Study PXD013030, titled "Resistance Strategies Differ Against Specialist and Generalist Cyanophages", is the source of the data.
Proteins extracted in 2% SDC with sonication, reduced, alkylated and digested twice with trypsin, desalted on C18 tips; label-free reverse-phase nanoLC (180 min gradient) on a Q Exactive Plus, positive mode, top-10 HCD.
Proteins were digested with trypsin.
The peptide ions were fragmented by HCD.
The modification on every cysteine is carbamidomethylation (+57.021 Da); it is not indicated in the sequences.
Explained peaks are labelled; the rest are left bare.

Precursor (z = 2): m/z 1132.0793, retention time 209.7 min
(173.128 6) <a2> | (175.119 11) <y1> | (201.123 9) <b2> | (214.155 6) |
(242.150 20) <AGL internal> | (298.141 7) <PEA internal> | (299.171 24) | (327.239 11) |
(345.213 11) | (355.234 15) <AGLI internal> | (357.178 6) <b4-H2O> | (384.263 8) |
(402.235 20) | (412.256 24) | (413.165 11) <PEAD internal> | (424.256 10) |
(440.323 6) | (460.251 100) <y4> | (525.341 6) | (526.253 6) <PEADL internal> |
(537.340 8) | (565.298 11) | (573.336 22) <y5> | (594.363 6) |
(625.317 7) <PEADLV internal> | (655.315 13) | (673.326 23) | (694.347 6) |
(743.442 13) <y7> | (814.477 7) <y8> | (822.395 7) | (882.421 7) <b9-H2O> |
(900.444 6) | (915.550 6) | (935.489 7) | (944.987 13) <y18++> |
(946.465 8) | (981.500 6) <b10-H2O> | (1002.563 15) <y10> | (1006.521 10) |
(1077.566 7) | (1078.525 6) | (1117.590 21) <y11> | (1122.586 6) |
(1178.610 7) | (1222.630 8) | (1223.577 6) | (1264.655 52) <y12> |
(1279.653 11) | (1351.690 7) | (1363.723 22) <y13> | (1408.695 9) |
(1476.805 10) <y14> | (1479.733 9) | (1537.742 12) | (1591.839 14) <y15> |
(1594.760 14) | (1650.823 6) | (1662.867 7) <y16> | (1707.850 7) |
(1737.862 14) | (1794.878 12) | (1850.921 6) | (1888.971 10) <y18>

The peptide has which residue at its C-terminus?
Arginine (R)

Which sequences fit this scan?
  SLSSPEADLVFDSTAGLIPTSR (confidence 0.99)

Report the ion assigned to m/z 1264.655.
m/z 1264.655 is due to y12, that is, the last 12 residues (FDSTAGLIPTSR), charge 1+.

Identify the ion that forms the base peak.
m/z 460.251 is y4: the last 4 residues (PTSR), charge 1+.

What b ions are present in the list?
b2.

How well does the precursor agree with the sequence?
Calculation gives m/z 1132.0763, hence an error of +2.7 ppm.